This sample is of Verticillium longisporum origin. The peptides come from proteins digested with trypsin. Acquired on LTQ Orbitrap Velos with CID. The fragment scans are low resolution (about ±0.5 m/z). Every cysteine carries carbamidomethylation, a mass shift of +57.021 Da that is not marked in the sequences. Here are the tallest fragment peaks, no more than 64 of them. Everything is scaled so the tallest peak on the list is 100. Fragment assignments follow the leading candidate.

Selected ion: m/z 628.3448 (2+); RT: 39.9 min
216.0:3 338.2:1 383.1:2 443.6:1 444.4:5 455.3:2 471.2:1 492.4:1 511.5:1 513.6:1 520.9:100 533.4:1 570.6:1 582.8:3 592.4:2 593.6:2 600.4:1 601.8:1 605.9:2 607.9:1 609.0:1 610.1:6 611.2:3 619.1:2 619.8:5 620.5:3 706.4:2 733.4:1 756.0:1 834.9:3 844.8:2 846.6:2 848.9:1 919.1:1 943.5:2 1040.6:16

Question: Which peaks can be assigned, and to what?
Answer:
216.0: b2
520.9: y9²⁺
706.4: b7-NH3
943.5: y8
1040.6: y9

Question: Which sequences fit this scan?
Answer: SQPPLLSQMVR, 99%

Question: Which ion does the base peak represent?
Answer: m/z 520.9 corresponds to y9²⁺, i.e. the last 9 residues (PPLLSQMVR), charge 2+.

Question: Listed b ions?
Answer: b2.

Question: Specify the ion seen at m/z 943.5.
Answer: The peak at m/z 943.5 is the ion y8, which here means the last 8 residues (PLLSQMVR), charge 1+.

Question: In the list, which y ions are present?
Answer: y8 and y9.